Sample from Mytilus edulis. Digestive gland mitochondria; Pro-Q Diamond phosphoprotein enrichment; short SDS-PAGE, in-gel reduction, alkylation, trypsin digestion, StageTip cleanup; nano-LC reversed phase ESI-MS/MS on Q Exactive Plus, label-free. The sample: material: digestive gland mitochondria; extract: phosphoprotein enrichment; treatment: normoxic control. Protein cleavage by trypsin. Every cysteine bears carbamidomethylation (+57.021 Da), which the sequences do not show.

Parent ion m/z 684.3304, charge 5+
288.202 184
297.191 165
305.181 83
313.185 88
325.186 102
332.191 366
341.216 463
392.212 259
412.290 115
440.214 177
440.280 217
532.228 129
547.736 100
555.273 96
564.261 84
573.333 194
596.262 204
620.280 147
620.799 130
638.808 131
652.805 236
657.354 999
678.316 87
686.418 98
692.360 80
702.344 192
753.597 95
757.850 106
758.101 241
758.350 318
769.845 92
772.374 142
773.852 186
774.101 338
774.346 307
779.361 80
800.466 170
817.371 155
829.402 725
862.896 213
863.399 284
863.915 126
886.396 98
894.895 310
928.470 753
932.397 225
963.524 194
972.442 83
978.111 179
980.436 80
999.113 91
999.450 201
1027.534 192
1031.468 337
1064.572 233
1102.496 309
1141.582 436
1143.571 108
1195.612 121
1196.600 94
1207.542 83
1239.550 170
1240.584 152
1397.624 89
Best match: LVIPGGIDTHTHM[Oxidation]QLPFM[Oxidation]GTHAVDDFYSGTK, good
Chemical formula: C152H229N39O47S2
Theoretical neutral mass: 3416.6169 Da
Error: -0.4 ppm
Matched intensity: 37%
Bonds covered: 12 of 30
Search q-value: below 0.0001
Precursor neutral mass: 3416.616 Da
What each peak is: 305.181 is y3 | 392.212 is y4 | 555.273 is y5 | 702.344 is y6 | 817.371 is y7 | 932.397 is y8 | 1031.468 is y9 | 1102.496 is y10 | 1239.550 is y11 | 620.280 is y11++ | 1397.624 is y13 | 894.895 is y16++ | 999.113 is y27+++ | 829.402 is b23+++ | 862.896 is y16-CH4SO++ | 928.470 is b17-H2O++ | 325.186 is internal IPGG | 440.214 is internal PGGID | 863.399 is y16-CH4SO++ iso1 | 999.450 is y27+++ iso1
Likely co-fragmented peptide: TAMTYNLGLDLR (2+), giving 288.202 is y2 | 573.333 is y5 | 686.418 is y6 | 963.524 is y8 | 1064.572 is y9 | 1195.612 is y10